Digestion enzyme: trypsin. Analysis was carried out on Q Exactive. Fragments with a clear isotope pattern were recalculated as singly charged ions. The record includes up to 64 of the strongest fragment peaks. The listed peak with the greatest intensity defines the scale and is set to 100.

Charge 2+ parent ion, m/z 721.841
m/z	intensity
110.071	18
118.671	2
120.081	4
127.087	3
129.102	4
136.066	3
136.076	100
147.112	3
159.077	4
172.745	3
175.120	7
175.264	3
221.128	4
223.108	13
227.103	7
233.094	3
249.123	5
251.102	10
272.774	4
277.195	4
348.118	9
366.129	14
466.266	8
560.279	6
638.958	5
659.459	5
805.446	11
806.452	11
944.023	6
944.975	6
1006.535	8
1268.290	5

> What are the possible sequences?
YSDASNPEIAFTK, confident

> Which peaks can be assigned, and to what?
mz,ion
120.081,F immonium
129.102,y1-H2O+
136.076,Y immonium
147.112,y1+
159.077,internal-AS
221.128,internal-FT-CO
223.108,a2+
227.103,internal-PE
233.094,b2-H2O+
249.123,internal-FT
251.102,b2+
348.118,b3-H2O+
366.129,b3+
466.266,y4+
805.446,y7+
806.452,y7+ iso1
1006.535,y9+

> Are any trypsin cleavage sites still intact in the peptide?
No.

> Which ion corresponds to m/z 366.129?
For m/z 366.129, the assignment is b3+: the first 3 residues (YSD), charge 1+.

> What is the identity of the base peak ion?
The peak at m/z 136.076 is the ion Y immonium, which here means the immonium ion of tyrosine.

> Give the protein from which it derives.
Leucine--tRNA ligase (leuS, Q31LW9), residues 523 to 535 (other genes whose proteins hold it: 1).